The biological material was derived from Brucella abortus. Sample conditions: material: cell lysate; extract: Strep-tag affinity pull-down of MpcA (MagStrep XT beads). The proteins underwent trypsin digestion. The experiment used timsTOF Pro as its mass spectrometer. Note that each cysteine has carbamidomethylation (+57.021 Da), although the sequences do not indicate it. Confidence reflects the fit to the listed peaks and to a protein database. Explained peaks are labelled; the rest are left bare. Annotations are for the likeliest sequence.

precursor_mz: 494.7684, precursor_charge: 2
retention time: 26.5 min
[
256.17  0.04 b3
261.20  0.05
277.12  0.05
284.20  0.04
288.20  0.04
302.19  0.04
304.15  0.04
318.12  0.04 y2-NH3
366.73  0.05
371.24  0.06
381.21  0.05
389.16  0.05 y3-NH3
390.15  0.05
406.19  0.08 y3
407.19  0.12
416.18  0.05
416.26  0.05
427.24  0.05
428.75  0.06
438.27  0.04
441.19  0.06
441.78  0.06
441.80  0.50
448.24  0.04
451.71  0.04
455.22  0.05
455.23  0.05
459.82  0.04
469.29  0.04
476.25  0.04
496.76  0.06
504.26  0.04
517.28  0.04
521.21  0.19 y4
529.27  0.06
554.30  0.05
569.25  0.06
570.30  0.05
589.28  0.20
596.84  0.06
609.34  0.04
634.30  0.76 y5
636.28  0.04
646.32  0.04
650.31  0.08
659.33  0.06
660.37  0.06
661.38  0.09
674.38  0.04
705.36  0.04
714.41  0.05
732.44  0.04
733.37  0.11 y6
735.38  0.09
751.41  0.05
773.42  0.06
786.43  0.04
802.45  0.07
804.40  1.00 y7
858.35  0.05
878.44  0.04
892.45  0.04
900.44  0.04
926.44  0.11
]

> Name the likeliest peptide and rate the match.
AIAVLDACR 0.99

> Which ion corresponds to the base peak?
The signal at m/z 804.40 is annotated y7: the last 7 residues (AVLDACR), charge 1+.

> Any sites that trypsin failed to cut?
None.

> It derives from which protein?
CinA, competence/damage-inducible protein CinA (cinA, Q57D17), residues 10 to 18.

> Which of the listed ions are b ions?
b3.